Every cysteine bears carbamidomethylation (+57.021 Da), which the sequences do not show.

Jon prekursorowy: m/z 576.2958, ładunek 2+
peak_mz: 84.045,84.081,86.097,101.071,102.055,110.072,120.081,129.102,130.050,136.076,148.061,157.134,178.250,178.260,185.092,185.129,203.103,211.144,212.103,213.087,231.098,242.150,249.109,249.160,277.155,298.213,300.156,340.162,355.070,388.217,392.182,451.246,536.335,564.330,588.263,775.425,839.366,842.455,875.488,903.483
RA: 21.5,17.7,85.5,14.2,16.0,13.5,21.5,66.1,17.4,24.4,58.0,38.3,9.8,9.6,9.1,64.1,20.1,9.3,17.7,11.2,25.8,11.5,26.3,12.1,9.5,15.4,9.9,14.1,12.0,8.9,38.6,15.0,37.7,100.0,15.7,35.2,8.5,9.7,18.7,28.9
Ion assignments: 148.06 (y1+ +E), 249.11 (y2+ +T), 588.26 (y5+ +PNQ), 451.25 (b3+ +FRF), 564.33 (b4+ +I), 775.43 (b6+ +PN), 388.22 (b6++), 903.48 (b7+ +Q), 130.05 (y1-H2O+), 231.10 (y2-H2O+), 536.34 (a4+), 875.49 (a7+), 211.14 (internal IP), 212.10 (internal PN), 340.16 (internal PNQ), 84.05 (immonium E-H2O), 86.10 (immonium L/I), 101.07 (immonium Q), 102.06 (immonium E), 120.08 (immonium F)
Sequences that fit:
- FRFIPNQTE (prob. 99%)
Theoretical neutral mass: 1150.5771 Da
Matched intensity: 59%
From protein: Band 4.1-like protein 4B (EPB41L4B, Q9H329)
Position in protein: 229-237
Species: Homo sapiens
Observed mass: 1150.577 Da

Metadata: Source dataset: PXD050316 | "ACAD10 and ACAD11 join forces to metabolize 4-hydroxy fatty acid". Organism of origin: Homo sapiens. HA/SBP-tagged ACAD10 affinity-purified from HepG2 lysate with anti-HA or streptavidin beads; S-Trap digestion with trypsin/LysC; nano-LC reversed-phase C18 gradient; Orbitrap Fusion Lumos DDA with HCD, Orbitrap MS1/MS2; Proteome Discoverer Sequest search. Sample conditions: material: cell lysate affinity pull-down; extract: anti-HA pull-down. Note that the data were acquired on Orbitrap Fusion Lumos with HCD fragmentation.